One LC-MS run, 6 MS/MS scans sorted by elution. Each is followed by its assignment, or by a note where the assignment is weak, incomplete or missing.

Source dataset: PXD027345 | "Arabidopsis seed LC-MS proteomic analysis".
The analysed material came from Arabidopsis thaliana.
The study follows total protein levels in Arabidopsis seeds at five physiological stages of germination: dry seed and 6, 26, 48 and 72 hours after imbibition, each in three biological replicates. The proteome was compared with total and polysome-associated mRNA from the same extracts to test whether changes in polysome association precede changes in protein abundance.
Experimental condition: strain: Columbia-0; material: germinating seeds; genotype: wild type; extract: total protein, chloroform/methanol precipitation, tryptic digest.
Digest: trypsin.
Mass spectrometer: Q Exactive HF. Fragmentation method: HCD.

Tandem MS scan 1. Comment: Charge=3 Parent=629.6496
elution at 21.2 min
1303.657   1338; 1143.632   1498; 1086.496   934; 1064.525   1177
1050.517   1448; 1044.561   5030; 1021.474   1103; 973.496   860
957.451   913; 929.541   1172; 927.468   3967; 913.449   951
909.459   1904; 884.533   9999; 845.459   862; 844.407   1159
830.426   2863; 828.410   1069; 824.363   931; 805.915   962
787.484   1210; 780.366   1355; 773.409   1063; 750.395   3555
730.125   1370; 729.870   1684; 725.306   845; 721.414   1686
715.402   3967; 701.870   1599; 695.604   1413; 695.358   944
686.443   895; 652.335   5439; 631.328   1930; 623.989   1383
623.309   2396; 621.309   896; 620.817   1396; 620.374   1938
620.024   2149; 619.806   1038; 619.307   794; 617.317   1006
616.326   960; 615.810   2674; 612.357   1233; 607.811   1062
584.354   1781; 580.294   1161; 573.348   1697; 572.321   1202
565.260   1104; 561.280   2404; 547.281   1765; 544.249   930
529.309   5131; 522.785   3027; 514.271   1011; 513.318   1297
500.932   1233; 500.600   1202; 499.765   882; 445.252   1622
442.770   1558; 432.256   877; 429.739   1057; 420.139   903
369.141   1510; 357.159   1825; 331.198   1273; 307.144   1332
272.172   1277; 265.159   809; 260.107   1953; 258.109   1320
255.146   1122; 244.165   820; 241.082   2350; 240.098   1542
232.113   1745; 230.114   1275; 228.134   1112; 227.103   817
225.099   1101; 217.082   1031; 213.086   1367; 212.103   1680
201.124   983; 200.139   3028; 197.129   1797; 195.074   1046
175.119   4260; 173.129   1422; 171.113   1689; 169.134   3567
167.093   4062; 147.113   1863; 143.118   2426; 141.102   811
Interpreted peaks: 175.119 = y1; 445.252 = y4; 573.348 = y5; 787.484 = y7; 884.533 = y8; 442.770 = y8^2+; 1044.561 = y9; 522.785 = y9^2+; 1143.632 = y10; 572.321 = y10^2+; 1303.657 = y11; 652.335 = y11^2+; 701.870 = y12^2+; 750.395 = y13^2+; 500.600 = y13^3+; 258.109 = b2; 514.271 = y9-NH3^2+; 805.915 = y14-H2O^2+; 240.098 = b2-H2O; 241.082 = b2-NH3; 369.141 = b3-H2O; 565.260 = b5-H2O; 824.363 = b7-H2O; 230.114 = a2; 623.309 = precursor-H2O^3+; 357.159 = PVC(cam) internal; 420.139 = C(cam)VC(cam) internal; 500.932 = y13^3+ iso1
ID: QEEPVC(cam)VC(cam)PTLKQAAR isolated at M+1 - fairly high, 95%
Calculated mass: 1884.9186 Da
Share of listed intensity explained: 36%
Observed mass: 1885.927 Da (M+1 peak)

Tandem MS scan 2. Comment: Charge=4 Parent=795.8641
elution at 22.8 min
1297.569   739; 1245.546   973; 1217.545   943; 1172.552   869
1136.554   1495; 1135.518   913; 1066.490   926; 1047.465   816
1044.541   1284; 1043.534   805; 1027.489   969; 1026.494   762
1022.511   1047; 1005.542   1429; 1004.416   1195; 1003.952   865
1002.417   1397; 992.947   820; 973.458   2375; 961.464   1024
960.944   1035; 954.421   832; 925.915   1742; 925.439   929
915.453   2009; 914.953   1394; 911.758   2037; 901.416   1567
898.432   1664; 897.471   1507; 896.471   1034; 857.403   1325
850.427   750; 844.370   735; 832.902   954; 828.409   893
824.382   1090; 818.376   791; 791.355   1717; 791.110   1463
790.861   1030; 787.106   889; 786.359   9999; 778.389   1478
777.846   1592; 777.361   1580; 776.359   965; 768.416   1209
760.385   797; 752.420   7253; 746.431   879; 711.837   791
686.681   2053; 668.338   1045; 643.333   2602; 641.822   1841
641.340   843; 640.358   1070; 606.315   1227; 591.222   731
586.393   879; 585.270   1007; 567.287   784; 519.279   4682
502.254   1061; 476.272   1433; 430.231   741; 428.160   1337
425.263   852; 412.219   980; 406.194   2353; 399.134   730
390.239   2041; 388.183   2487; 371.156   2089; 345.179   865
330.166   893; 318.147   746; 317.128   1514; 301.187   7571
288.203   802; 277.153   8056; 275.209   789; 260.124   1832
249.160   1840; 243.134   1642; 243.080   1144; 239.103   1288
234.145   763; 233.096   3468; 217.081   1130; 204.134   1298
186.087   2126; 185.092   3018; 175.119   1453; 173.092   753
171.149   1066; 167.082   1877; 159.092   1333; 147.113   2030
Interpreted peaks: 147.113 = y1; 204.134 = y2; 301.187 = y3; 430.231 = y4; 567.287 = y5; 668.338 = y6; 898.432 = y8; 824.382 = y21^3+; 857.403 = y22^3+; 911.758 = y23^3+; 973.458 = y25^3+; 412.219 = y4-H2O; 243.080 = b2-H2O; 428.160 = b4-H2O; 591.222 = b5-H2O; 992.947 = b17-H2O^2+; 1066.490 = b18-H2O^2+; 1297.569 = b22-H2O^2+; 233.096 = a2; 790.861 = precursor-H2O^4+; 791.110 = precursor-NH3^4+; 317.128 = MGQ internal; 791.355 = precursor-NH3^4+ iso1
ID: EMGQYVQDKAHEARETEFMTETHEPGK isolated at M+2 - fairly high, 85% / another sequence or form - very low, 15%
Calculated mass: 3177.4132 Da
Share of listed intensity explained: 24%
Observed mass: 3179.427 Da (M+2 peak)

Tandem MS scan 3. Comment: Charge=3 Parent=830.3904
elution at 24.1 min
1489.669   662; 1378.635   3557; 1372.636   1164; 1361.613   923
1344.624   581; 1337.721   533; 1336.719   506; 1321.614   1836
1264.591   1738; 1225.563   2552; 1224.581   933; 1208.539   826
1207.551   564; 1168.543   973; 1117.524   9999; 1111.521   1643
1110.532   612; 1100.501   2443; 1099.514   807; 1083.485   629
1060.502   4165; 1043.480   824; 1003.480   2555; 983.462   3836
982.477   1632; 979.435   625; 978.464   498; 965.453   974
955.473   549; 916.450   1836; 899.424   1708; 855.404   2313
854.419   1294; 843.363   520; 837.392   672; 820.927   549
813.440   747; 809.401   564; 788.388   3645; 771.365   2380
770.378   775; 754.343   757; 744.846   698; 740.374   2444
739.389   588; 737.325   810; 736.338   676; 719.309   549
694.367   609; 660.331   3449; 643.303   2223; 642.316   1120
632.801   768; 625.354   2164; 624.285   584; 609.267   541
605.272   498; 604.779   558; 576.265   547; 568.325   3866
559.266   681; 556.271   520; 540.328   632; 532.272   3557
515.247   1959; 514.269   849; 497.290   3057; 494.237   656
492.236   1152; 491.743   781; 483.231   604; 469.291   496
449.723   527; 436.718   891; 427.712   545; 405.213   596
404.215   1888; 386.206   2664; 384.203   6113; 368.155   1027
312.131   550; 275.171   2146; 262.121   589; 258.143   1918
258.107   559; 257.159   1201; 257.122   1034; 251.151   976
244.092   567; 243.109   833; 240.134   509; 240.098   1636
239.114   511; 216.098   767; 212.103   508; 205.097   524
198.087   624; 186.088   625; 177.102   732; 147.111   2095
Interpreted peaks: 147.111 = y1; 275.171 = y2; 404.215 = y3; 532.272 = y4; 660.331 = y5; 788.388 = y6; 916.450 = y7; 1003.480 = y8; 1060.502 = y9; 1117.524 = y10; 559.266 = y10^2+; 1264.591 = y11; 632.801 = y11^2+; 1321.614 = y12; 1378.635 = y13; 754.343 = y14^2+; 384.203 = b3; 497.290 = b4; 568.325 = b5; 625.354 = b6; 740.374 = b7; 854.419 = b8; 427.712 = b8^2+; 982.477 = b9; 491.743 = b9^2+; 1111.521 = b10; 1168.543 = b11; 1225.563 = b12; 1372.636 = b13; 979.435 = b19^2+; 1043.480 = b20^2+; 257.159 = y2-H2O; 258.143 = y2-NH3; 386.206 = y3-H2O; 514.269 = y4-H2O; 515.247 = y4-NH3; 642.316 = y5-H2O; 643.303 = y5-NH3; 770.378 = y6-H2O; 771.365 = y6-NH3; 899.424 = y7-NH3; 449.723 = y7-H2O^2+; 1099.514 = y10-H2O; 1100.501 = y10-NH3; 624.285 = y11-NH3^2+; 1361.613 = y13-NH3; 1489.669 = y14-H2O; 837.392 = b8-NH3; 965.453 = b9-NH3; 483.231 = b9-NH3^2+; 576.265 = b11-NH3^2+; 1207.551 = b12-H2O; 1208.539 = b12-NH3; 469.291 = a4; 540.328 = a5; 177.102 = GF-CO internal; 198.087 = SQ-H2O internal; 205.097 = GF internal; 216.098 = SQ internal; 243.109 = NQ internal; 244.092 = AGN(deam) internal; 251.151 = HL internal; 257.122 = QQ internal; 258.107 = QQ(deam) internal; 262.121 = GGF internal
ID: VFHLAGN(deam)NQQ(deam)GGFGGSQQQQEQK - low, 45% / VFHLAGN(deam)NQ(deam)QGGFGGSQQQQEQK - very low, 15% / VFHLAGN(deam)N(deam)QQGGFGGSQQQQEQK - very low, 15% / VFHLAGNN(deam)QQ(deam)GGFGGSQQQQEQK - very low, 10%
The doubt is over which residue is modified.
Observed mass: 2488.149 Da

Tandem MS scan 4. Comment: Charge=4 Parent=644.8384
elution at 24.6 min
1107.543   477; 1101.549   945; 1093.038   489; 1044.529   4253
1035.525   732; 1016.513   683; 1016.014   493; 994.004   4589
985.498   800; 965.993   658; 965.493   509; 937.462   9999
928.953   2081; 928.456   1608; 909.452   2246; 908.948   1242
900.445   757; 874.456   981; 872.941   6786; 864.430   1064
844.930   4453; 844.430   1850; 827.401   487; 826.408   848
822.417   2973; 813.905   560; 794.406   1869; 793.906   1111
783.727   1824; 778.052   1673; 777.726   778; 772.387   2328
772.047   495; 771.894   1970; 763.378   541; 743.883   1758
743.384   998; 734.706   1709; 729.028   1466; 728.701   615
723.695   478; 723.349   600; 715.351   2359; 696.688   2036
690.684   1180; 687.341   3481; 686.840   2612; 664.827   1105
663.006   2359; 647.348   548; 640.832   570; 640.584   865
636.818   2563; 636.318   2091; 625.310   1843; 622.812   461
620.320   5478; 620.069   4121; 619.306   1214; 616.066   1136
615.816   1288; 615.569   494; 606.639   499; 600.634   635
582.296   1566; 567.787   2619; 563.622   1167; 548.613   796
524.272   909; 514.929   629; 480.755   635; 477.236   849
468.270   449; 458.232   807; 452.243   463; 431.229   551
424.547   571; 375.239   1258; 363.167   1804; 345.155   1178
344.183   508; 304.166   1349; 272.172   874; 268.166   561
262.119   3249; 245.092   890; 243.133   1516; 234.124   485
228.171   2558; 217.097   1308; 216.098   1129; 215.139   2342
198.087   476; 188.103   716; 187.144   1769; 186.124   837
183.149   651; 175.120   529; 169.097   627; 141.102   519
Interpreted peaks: 175.120 = y1; 272.172 = y2; 452.243 = y8^2+; 480.755 = y9^2+; 524.272 = y10^2+; 567.787 = y11^2+; 664.827 = y12^2+; 715.351 = y13^2+; 477.236 = y13^3+; 771.894 = y14^2+; 514.929 = y14^3+; 822.417 = y15^2+; 548.613 = y15^3+; 872.941 = y16^2+; 582.296 = y16^3+; 937.462 = y17^2+; 625.310 = y17^3+; 994.004 = y18^2+; 663.006 = y18^3+; 1044.529 = y19^2+; 696.688 = y19^3+; 1101.549 = y20^2+; 734.706 = y20^3+; 783.727 = y21^3+; 620.069 = y22^4+; 228.171 = b2; 375.239 = b3; 468.270 = y4-NH3; 763.378 = y14-NH3^2+; 813.905 = y15-NH3^2+; 864.430 = y16-NH3^2+; 928.456 = y17-H2O^2+; 928.953 = y17-NH3^2+; 985.498 = y18-NH3^2+; 1035.525 = y19-H2O^2+; 1093.038 = y20-NH3^2+; 640.584 = precursor-NH3^4+; 141.102 = PA-CO internal; 169.097 = PA internal; 187.144 = TL-CO internal; 188.103 = NT-CO internal; 198.087 = NT-H2O internal; 215.139 = TL internal; 216.098 = NT internal; 234.124 = FN-CO internal; 243.133 = LE internal; 262.119 = FN internal; 344.183 = TLE internal; 345.155 = FNT-H2O internal; 363.167 = FNT internal; 620.320 = y22^4+ iso1; 640.832 = precursor-NH3^4+ iso1
ID: VKFNTLETTLTH(cam)SSGPASYGRPR - low, 60% / another sequence or form - low, 40%
Observed mass: 2575.324 Da

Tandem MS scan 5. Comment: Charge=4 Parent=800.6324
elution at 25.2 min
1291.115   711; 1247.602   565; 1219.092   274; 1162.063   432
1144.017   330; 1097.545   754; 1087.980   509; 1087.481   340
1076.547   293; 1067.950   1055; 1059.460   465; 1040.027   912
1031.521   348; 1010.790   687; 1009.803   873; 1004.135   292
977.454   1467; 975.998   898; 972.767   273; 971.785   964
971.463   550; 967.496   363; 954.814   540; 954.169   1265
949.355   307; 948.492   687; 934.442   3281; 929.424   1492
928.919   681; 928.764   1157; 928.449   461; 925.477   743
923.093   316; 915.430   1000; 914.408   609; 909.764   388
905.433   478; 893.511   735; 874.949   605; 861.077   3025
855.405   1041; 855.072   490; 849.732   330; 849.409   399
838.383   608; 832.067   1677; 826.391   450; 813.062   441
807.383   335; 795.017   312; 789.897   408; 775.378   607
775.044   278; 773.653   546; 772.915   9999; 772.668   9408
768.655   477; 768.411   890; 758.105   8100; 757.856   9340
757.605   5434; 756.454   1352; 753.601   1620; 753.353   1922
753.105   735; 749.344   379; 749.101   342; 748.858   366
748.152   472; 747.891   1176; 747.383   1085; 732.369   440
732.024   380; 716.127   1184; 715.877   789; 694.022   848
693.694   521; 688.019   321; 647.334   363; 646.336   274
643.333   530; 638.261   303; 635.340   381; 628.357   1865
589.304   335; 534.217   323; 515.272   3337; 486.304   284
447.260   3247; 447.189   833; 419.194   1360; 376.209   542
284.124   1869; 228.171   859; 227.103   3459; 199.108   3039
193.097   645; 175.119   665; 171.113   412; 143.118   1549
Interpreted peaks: 175.119 = y1; 515.272 = y4; 628.357 = y5; 756.454 = y6; 893.511 = y7; 447.260 = y7^2+; 647.334 = y11^2+; 789.897 = y13^2+; 874.949 = y15^2+; 925.477 = y16^2+; 975.998 = y17^2+; 1040.027 = y18^2+; 693.694 = y18^3+; 1097.545 = y19^2+; 732.024 = y19^3+; 1162.063 = y20^2+; 775.044 = y20^3+; 1219.092 = y21^2+; 813.062 = y21^3+; 1247.602 = y22^2+; 832.067 = y22^3+; 1291.115 = y23^2+; 861.077 = y23^3+; 915.430 = y24^3+; 934.442 = y25^3+; 977.454 = y26^3+; 1009.803 = y27^3+; 757.605 = y27^4+; 171.113 = b2; 967.496 = y17-NH3^2+; 1031.521 = y18-NH3^2+; 143.118 = a2; 284.124 = PEG internal; 447.189 = PEGY internal; 534.217 = PEGYS internal; 694.022 = y18^3+ iso1; 757.856 = y27^4+ iso1; 758.105 = y27^4+ iso2; 775.378 = y20^3+ iso1
ID: GLPEGYSGNEDQTTGIREGNNDHKIPGWR isolated at M+2 - high, 98%
Calculated mass: 3196.4922 Da
Share of listed intensity explained: 49%
Observed mass: 3198.500 Da (M+2 peak)

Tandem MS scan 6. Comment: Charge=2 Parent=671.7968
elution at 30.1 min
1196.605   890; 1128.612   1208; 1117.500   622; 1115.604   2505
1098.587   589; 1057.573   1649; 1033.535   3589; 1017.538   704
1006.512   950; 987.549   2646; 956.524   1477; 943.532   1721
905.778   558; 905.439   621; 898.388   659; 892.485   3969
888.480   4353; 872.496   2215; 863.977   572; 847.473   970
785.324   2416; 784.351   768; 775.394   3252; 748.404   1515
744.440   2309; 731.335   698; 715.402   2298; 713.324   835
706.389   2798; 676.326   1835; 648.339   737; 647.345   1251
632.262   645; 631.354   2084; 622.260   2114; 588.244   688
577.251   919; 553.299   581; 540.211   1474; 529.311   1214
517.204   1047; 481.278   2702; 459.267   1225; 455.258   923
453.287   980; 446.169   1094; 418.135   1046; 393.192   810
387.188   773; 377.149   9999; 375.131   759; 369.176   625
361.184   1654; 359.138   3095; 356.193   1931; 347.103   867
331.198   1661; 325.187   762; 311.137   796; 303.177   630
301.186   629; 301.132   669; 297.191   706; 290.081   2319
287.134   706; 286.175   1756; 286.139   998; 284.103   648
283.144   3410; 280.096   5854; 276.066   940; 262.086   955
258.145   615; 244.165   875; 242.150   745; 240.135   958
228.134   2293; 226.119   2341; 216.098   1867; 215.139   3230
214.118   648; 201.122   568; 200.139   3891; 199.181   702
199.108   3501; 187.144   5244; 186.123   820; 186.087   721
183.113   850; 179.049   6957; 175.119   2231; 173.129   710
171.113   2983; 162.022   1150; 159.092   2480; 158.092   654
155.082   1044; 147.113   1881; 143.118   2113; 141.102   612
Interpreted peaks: 179.049 = y1; 280.096 = y2; 377.149 = y3; 540.211 = y4; 215.139 = b2; 286.175 = b3; 632.262 = b6; 731.335 = b7; 262.086 = y2-H2O; 359.138 = y3-H2O; 713.324 = b7-H2O; 187.144 = a2; 286.139 = DVA internal; 347.103 = AC(cam)D internal; 375.131 = C(cam)DV internal; 446.169 = AC(cam)DV internal
ID: TLAAC(cam)DVAYPTC(cam) isolated at M+1 - high, 99%
Calculated mass: 1340.5741 Da
Share of listed intensity explained: 26%
Observed mass: 1341.579 Da (M+1 peak)